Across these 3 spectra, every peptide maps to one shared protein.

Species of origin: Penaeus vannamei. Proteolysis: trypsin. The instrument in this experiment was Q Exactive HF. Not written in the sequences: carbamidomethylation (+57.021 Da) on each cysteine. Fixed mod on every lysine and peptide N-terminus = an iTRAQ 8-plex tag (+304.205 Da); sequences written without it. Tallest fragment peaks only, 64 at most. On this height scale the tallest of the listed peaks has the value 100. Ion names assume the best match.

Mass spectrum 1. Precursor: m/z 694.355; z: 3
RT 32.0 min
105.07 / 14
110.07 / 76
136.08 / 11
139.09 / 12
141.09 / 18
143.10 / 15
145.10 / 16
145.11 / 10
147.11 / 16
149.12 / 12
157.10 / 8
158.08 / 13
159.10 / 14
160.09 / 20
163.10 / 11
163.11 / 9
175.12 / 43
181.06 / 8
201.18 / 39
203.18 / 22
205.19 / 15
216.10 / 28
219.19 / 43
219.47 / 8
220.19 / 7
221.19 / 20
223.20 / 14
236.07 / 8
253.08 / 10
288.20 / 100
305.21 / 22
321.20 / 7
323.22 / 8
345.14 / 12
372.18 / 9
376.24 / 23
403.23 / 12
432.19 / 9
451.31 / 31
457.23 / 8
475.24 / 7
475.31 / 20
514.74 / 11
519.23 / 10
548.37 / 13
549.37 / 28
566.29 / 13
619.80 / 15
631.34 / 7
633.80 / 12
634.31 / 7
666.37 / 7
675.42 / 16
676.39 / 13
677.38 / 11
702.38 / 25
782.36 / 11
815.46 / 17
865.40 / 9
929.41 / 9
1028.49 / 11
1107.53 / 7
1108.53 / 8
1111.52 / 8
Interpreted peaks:
- y2, 288.20
- Imm-H, 110.07
- y1, 175.12
- y6, 702.38
- b1, 376.24
- b2, 475.31
- y7, 815.46
- y3, 403.23
- b9^2+, 633.80
- b7, 1028.49
- b7^2+, 514.74
- b6^2+, 457.23
- b8-H2O, 1111.52
- y5, 631.34
Assignment: AVHEDGDTHIALDDIR
Confidence: 0.99

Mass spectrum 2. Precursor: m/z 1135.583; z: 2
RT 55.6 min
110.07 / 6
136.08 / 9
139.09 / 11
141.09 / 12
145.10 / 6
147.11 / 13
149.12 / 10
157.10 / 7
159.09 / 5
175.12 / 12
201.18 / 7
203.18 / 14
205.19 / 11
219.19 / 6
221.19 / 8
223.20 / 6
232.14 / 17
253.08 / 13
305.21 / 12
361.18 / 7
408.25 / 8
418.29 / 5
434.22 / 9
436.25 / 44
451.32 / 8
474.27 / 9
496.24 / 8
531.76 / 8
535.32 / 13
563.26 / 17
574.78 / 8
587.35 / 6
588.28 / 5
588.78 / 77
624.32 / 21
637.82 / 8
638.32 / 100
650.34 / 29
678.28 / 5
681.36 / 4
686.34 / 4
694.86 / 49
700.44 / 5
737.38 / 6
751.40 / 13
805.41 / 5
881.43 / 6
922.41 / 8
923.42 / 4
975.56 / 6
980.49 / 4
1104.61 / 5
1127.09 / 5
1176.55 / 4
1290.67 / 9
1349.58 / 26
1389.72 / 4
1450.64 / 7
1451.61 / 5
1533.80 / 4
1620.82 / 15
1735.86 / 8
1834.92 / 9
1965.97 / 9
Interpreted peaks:
- b1, 436.25
- b3, 650.34
- y2, 232.14
- y15, 1620.82
- b2, 535.32
- y1, 175.12
- y4, 474.27
- y11, 1290.67
- y17, 1834.92
- a1, 408.25
- y16, 1735.86
- y3, 361.18
- y5, 587.35
- y8, 975.56
- b4, 737.38
- b6, 881.43
- y9, 1104.61
- precursor-NH3^2+, 1127.09
- y6, 700.44
- b7, 980.49
- y14, 1533.80
- y12, 1389.72
Assignment: MVDSGSVGEEFQLIIEGR
Confidence: 0.99

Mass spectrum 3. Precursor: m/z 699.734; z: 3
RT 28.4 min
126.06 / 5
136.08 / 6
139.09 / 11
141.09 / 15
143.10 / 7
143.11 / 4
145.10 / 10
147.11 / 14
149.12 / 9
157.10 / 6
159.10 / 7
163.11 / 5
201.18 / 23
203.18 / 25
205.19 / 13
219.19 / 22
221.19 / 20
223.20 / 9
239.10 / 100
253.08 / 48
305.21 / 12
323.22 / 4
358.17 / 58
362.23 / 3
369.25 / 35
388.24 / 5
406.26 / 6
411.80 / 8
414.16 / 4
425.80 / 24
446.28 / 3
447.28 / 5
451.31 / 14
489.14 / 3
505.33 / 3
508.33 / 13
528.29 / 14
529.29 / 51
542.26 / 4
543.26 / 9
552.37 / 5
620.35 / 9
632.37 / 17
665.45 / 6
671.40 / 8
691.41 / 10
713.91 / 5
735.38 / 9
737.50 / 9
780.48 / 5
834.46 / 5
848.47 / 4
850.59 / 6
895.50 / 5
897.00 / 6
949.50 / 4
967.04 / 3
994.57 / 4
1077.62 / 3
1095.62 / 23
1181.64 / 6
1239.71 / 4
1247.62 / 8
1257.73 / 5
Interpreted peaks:
- b1^2+, 369.25
- b2^2+, 425.80
- b6^2+, 632.37
- y1, 451.31
- y2, 508.33
- whole tag, 305.21
- b1, 737.50
- y8, 1247.62
- y3, 671.40
- b2, 850.59
- Imm-Y, 136.08
- y4, 834.46
- b7^2+, 713.91
- y5, 949.50
Assignment: KIPSNDYYGK
Confidence: 0.90

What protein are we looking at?
MAM and LDL-receptor class A domain-containing protein 1 (C7M84_003985, A0A3R7P772).